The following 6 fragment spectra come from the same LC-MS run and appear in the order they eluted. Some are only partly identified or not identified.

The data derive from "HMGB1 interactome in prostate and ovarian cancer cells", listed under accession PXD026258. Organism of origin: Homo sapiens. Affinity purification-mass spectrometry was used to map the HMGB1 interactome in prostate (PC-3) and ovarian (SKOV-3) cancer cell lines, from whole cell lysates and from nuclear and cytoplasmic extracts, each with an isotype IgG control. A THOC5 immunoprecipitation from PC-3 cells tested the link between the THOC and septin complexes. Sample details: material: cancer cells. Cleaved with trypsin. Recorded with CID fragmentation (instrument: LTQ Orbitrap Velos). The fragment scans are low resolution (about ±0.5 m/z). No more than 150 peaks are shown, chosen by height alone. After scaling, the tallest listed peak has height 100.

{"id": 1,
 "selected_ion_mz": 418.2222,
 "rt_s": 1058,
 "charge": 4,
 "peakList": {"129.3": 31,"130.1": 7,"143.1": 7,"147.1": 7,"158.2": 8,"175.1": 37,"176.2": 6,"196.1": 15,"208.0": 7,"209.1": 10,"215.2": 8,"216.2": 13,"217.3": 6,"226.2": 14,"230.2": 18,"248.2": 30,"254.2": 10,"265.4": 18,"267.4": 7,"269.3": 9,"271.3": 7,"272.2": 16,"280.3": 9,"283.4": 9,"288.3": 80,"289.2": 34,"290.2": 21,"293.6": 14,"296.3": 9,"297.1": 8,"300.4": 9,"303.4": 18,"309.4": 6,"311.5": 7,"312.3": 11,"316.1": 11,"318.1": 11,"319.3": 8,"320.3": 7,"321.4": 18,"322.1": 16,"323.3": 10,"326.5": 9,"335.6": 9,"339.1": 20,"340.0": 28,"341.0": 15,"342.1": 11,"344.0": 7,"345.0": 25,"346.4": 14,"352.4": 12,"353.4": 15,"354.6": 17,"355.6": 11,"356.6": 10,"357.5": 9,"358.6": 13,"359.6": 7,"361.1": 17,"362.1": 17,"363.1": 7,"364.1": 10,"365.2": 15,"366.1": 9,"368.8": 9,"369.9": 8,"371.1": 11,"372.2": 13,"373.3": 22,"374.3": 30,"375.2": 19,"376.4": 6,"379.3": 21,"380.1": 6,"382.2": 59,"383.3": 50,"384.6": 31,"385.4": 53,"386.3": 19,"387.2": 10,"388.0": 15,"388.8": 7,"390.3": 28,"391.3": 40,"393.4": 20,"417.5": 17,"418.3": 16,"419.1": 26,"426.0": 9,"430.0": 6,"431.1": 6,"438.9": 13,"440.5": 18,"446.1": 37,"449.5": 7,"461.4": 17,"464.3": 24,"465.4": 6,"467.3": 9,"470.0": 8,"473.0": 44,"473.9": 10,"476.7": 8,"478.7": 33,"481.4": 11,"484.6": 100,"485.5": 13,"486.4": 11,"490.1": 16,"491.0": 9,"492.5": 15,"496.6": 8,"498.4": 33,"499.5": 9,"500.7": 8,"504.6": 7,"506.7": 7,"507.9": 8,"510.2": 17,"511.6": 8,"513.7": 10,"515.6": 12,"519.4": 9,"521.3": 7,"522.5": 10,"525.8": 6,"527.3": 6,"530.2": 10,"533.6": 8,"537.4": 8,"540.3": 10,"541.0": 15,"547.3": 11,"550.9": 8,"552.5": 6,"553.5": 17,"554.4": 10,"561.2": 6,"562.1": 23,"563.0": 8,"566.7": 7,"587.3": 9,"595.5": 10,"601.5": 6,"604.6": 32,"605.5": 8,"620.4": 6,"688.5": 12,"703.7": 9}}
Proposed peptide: none found

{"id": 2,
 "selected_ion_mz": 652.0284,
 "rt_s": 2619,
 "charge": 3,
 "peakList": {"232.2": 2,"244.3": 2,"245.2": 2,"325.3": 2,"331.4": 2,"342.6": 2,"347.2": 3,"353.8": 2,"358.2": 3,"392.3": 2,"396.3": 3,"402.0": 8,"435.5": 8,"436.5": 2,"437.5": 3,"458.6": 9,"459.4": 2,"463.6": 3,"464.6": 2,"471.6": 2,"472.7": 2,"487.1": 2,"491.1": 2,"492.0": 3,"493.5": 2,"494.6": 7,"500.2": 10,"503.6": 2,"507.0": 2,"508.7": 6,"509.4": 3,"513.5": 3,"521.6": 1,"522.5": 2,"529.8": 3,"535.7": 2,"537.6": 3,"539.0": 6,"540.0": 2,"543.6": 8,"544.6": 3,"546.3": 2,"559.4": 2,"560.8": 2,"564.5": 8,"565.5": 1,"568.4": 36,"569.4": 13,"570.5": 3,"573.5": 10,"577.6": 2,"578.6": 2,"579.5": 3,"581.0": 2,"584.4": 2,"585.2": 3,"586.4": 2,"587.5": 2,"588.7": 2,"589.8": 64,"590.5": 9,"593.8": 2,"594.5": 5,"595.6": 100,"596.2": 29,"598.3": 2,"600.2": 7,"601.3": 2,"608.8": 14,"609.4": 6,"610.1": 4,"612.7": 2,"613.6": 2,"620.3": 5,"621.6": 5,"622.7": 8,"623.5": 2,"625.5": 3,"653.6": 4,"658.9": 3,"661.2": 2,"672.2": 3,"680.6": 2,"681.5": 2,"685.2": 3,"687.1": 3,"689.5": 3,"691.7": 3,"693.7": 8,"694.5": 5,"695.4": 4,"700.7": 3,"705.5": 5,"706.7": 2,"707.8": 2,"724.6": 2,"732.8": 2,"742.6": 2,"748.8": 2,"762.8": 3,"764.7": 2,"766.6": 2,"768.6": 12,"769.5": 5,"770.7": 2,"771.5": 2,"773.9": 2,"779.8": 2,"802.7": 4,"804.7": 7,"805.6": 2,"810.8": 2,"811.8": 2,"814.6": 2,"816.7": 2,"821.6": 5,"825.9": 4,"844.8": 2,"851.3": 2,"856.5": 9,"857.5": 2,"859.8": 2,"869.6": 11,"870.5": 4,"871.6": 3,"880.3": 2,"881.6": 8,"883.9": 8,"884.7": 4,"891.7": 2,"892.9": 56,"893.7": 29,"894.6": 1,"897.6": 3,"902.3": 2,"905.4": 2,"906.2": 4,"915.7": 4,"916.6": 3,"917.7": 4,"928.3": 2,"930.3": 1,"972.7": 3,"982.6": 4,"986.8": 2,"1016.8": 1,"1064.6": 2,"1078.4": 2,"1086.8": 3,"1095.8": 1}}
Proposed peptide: VAPEEHPVLLTEAPLNPK, 0.30 or VAPDEHPILLTEAPLNPK, 0.10 or anything else, 0.60
Different peptides fit this precursor.
Marked peaks for the leading candidate:
y2	244.3
y8++	435.5
y5	568.4
y5 13C	569.4
y16+++	595.6
y7	768.6
y7 13C	769.5
y8	869.6
y8 13C	870.5
y16-H2O++	883.9
y16++	892.9
b9	972.7
y9	982.6

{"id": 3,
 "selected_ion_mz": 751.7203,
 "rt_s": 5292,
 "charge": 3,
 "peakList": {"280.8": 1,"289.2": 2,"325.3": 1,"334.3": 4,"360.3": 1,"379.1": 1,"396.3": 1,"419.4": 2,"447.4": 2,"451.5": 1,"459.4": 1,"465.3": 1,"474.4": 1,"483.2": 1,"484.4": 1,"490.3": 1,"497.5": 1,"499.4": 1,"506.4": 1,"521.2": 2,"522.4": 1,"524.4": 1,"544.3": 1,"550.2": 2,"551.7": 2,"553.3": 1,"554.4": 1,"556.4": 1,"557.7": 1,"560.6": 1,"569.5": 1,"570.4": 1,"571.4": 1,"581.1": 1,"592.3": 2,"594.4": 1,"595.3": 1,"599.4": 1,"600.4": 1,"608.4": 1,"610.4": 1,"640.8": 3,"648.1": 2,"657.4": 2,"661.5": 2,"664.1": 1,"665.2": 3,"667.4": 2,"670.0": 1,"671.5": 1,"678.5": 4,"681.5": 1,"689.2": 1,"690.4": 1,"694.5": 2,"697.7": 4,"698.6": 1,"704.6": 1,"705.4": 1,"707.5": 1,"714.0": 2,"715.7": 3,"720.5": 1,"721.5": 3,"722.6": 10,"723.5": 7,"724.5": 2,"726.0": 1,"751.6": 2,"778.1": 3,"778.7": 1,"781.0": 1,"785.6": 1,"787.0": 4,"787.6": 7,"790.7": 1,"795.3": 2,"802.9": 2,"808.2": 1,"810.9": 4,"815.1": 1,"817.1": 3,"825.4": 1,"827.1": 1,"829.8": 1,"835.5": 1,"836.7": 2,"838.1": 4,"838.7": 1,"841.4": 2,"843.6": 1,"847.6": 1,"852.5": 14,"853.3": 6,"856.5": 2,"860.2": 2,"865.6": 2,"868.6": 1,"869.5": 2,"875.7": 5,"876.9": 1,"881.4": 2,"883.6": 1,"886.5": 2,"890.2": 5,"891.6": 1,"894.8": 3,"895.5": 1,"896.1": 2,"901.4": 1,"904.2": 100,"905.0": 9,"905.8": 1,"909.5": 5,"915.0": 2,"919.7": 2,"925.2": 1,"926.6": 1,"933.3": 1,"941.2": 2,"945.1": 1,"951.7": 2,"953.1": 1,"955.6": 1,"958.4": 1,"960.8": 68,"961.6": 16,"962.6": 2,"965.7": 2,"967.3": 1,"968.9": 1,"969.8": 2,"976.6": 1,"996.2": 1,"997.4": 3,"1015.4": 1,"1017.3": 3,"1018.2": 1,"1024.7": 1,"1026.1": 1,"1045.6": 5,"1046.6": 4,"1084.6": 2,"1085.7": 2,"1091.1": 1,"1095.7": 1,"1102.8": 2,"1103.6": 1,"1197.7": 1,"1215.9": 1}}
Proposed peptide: YGIICMEDLIHEIYTVGKR, 0.90
Marked peaks:
b3	334.3
y9++	551.7
y11++	665.2
y17+++	678.5
y12++	722.6
y13-H2O++	778.1
y13++	787.0
y14++	852.5
y15++	904.2
y16++	960.8
y17++	1017.3
y18++	1045.6
y9	1102.8
y9 13C	1103.6

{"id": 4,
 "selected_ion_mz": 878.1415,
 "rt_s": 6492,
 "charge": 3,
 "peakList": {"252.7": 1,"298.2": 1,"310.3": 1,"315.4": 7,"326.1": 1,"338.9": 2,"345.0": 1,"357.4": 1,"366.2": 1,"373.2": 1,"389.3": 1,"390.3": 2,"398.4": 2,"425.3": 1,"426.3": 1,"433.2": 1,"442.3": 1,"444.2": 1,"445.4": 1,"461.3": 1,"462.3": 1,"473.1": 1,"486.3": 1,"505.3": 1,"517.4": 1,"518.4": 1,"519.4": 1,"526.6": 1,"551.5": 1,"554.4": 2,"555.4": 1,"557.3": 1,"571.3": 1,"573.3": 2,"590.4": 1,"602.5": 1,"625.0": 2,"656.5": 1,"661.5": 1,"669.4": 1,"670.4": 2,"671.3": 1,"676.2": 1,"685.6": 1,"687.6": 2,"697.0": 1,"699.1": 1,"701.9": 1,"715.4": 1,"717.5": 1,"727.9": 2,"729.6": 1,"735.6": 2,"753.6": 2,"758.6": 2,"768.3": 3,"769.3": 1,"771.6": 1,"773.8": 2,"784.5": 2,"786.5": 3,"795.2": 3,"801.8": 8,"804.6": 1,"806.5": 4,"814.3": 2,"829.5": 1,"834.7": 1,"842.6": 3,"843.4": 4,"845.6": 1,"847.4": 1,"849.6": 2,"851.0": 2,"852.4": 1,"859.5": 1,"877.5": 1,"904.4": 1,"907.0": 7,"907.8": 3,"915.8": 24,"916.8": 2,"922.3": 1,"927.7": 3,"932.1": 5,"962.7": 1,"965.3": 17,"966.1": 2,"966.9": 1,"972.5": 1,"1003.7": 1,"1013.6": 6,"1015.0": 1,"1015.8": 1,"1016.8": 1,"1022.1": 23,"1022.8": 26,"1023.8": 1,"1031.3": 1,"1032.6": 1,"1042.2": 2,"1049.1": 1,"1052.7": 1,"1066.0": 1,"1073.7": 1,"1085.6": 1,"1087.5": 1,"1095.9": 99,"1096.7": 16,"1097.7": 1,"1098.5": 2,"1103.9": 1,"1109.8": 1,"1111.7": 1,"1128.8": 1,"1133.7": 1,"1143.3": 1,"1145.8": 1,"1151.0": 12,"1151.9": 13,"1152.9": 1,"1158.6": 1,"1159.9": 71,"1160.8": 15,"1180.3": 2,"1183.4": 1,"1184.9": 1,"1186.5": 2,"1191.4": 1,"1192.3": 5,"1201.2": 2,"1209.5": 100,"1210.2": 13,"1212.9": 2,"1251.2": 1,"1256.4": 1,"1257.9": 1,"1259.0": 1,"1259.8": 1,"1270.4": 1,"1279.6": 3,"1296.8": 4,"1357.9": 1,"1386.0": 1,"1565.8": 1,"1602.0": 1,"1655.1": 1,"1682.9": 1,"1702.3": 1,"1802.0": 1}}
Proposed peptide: SQVQFNVEVLCQELTANIVKLEK, 0.90
Marked peaks:
y14++	801.8
y21+++	806.5
y7	843.4
y16++	915.8
y17++	965.3
y18++	1022.1
y19++	1095.9
y20-NH3++ or y20-H2O++	1151.0
y20++	1159.9
y21++	1209.5

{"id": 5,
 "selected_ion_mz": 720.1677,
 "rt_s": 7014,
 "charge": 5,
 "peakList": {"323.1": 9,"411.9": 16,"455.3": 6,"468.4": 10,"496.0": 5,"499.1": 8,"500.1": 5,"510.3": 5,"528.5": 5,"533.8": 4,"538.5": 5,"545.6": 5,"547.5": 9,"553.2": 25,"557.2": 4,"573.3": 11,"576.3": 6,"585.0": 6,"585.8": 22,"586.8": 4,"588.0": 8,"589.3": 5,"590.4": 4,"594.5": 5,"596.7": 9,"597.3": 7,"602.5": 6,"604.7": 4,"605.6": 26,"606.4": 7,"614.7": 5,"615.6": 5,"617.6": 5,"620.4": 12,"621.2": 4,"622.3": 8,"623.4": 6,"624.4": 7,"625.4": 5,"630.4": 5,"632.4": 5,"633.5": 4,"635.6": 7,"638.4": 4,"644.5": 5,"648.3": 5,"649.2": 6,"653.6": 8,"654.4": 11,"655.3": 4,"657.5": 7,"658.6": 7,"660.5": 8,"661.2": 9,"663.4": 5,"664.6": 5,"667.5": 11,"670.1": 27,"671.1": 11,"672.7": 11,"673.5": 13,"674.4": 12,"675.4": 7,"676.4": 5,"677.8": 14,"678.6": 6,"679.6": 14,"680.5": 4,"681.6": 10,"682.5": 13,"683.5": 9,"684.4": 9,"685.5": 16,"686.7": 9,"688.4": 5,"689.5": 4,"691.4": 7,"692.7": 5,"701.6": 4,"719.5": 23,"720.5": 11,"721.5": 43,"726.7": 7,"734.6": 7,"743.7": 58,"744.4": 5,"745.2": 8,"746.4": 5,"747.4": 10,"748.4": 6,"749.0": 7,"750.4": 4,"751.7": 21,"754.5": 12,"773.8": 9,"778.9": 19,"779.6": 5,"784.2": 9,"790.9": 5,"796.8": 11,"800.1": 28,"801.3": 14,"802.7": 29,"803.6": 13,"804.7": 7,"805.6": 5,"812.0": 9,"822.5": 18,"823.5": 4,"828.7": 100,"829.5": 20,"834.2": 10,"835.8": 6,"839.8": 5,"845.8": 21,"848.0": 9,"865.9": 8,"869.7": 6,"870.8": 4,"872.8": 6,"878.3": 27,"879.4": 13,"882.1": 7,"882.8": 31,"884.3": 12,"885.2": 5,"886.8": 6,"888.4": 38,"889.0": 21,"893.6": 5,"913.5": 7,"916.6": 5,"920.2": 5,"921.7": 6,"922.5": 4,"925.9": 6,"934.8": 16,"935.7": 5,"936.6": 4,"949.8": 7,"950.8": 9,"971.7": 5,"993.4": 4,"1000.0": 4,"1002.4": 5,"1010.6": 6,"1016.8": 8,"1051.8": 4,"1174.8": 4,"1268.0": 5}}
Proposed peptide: no reliable match

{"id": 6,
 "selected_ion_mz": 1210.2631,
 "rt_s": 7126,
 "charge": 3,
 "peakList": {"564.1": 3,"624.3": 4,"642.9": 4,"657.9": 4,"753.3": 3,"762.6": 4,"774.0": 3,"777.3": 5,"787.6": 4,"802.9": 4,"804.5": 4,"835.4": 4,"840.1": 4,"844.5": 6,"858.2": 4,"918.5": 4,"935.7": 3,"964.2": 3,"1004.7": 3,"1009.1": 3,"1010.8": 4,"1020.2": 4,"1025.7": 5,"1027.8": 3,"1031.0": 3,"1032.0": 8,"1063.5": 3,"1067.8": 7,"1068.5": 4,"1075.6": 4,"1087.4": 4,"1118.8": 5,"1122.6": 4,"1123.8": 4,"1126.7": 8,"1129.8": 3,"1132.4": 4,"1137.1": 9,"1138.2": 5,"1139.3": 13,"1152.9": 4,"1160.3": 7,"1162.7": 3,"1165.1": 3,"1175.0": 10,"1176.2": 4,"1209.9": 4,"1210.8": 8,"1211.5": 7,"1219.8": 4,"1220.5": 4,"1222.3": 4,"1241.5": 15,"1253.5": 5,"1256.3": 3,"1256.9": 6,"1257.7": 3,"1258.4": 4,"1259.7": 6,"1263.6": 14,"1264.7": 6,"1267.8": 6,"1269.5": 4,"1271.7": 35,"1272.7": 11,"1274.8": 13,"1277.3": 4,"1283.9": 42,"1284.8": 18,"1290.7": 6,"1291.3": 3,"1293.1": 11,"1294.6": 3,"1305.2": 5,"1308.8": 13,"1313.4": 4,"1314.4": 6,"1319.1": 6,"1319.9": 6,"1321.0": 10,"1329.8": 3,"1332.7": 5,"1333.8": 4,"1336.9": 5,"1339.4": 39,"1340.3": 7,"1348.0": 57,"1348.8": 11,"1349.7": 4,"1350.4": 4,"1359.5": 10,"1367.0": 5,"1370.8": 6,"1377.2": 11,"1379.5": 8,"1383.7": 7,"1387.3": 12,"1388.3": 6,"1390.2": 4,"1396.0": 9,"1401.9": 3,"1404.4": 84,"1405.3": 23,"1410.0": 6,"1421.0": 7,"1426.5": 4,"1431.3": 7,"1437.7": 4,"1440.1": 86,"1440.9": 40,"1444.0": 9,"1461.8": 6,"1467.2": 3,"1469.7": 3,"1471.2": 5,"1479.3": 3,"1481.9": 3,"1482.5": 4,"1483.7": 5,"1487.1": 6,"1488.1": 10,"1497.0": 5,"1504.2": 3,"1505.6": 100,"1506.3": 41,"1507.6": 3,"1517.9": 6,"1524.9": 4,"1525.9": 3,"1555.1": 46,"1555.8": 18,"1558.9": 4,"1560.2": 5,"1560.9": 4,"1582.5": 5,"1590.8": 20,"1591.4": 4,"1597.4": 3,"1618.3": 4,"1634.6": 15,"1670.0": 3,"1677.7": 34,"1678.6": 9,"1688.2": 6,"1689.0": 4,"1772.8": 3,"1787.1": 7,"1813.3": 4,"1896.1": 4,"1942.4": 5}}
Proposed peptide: FQSSAVMALQEACEAYLVGLFEDTNLCAIHAKR, 0.90
Marked peaks:
y5	624.3
b10	1063.5
y10	1126.7
y21-H2O++ or y21-NH3++	1175.0
y11	1241.5
b12	1263.6
b12 13C	1264.7
y23-H2O++	1274.8
y23++	1283.9
y24++	1348.0
b25++	1359.5
y12	1370.8
y25++	1404.4
y26++	1440.1
y27++	1505.6
y28++	1555.1
y29++	1590.8
y31++	1677.7